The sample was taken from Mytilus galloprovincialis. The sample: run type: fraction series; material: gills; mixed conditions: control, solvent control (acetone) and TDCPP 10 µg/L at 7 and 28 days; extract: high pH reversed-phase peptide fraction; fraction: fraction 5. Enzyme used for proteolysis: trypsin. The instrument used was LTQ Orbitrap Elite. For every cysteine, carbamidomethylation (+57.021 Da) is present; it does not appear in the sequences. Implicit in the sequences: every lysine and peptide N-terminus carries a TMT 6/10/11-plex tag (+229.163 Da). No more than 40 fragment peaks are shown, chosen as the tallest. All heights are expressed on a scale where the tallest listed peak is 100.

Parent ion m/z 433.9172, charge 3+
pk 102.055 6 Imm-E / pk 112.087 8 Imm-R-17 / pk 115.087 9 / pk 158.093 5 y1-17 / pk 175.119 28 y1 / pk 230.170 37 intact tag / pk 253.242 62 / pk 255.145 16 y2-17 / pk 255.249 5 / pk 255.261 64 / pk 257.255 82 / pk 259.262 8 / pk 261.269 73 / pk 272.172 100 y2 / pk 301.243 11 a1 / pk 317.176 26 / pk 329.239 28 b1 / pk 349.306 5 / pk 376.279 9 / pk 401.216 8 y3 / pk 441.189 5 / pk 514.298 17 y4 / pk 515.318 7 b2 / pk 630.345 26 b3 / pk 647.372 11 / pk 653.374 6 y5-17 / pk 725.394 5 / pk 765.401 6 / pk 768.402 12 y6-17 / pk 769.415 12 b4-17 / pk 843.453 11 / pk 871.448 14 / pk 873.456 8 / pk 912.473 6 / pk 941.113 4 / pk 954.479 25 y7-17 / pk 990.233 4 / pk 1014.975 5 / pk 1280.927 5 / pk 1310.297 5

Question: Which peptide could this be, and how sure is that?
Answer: VWDRIEPR
Certainty: high, 99%

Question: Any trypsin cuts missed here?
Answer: Missed cleavages: 1; C-terminal to R4.

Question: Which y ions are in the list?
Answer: y1, y2, y3 and y4.

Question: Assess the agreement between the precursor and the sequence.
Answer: Referenced to the computed m/z of 433.9172, the error is 0.0 ppm.